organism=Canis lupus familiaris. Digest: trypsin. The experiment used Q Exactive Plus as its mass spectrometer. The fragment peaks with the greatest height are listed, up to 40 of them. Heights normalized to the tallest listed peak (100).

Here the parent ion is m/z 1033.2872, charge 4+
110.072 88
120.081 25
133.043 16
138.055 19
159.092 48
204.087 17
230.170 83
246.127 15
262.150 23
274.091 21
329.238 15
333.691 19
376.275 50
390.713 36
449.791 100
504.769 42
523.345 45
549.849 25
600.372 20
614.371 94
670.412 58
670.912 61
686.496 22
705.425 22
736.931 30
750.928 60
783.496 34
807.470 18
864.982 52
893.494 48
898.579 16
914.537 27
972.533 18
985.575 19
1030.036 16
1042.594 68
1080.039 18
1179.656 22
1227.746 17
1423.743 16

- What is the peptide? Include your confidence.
  (tmt)-VK(tmt)PDVTELC(cam)LDGWSFDATTLDEHGAMLFFK(tmt)
Confidence: very strong, 99%

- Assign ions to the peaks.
  - 376.275: y1
- 523.345: y2
- 670.412: y3
- 783.496: y4
- 914.537: y5
- 985.575: y6
- 1042.594: y7
- 1179.656: y8
- 1080.039: y17 2+
- 329.238: b1
- 686.496: b2
- 898.579: b4
- 449.791: b4 2+
- 549.849: b6 2+
- 614.371: b7 2+
- 670.912: b8 2+
- 750.928: b9 2+
- 807.470: b10 2+
- 864.982: b11 2+
- 893.494: b12 2+
- 110.072: immonium H
- 120.081: immonium F
- 133.043: immonium C(cam)
- 159.092: immonium W
- 230.170: intact tag